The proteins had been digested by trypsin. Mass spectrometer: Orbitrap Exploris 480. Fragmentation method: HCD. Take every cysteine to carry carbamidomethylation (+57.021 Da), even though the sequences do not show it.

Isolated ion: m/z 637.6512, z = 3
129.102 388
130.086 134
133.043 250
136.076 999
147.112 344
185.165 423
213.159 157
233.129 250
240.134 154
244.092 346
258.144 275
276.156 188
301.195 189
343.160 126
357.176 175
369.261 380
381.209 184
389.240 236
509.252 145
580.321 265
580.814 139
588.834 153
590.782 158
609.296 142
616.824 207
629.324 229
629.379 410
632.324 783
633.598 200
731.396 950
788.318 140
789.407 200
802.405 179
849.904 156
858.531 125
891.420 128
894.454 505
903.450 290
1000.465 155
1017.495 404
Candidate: LVRPYCNNYVNELEK (confident)
Mods: only the fixed ones | Calculated monoisotopic mass: 1909.9356 Da | Explained intensity: 76% | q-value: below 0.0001 | Observed mass: 1909.932 Da | Residues whose order the peaks leave open: L1-V2, P4-Y5, N11-E12
Peaks accounted for:
129.102 388 y1-H2O
130.086 134 y1-NH3
133.043 250 immonium C(cam)
136.076 999 immonium Y
147.112 344 y1
185.165 423 a2
213.159 157 b2
233.129 250 none
240.134 154 none
244.092 346 int NE
258.144 275 y2-H2O
276.156 188 y2
301.195 189 none
343.160 126 int VNE
357.176 175 int NEL
369.261 380 b3
381.209 184 none
389.240 236 y3
509.252 145 b8++
580.321 265 none
580.814 139 none
588.834 153 none
590.782 158 b9++
609.296 142 none
616.824 207 none
629.324 229 none
629.379 410 b5
632.324 783 y5
633.598 200 none
731.396 950 y6
788.318 140 none
789.407 200 b6
802.405 179 none
849.904 156 y13++
858.531 125 none
891.420 128 none
894.454 505 y7
903.450 290 b7
1000.465 155 b8-NH3
1017.495 404 b8